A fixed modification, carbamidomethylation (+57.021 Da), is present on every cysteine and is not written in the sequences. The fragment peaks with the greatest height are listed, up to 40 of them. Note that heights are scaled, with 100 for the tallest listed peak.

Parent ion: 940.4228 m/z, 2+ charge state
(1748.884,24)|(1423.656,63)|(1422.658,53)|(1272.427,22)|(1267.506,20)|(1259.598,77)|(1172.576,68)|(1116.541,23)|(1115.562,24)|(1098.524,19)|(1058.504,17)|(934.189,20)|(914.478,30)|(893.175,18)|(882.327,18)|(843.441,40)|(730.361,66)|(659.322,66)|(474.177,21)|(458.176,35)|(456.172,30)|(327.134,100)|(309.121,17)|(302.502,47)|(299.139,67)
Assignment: YYMYSGGGSALAGGAGGGAGR (90%)
Mass error: -0.5 ppm
Explained intensity: 74%
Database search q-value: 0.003
Taxon: Homo sapiens
Precursor neutral mass: 1878.831 Da
Assignments: b2 at 327.134; y17 at 1259.598; y16 at 1172.576; a2 at 299.139; y10 at 730.361; y9 at 659.322; y18 isotope at 1423.656; y18 at 1422.658; y11 at 843.441; b3 at 458.176; y12 at 914.478; y15 at 1115.562; y15-NH3 at 1098.524; b2-H2O at 309.121

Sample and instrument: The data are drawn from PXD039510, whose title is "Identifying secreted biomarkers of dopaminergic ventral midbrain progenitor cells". The sample derives from Homo sapiens. Recorded for this sample: method: label-free LC-MS/MS, Q Exactive HF-X. Digestion protease: trypsin. Fragmented using HCD.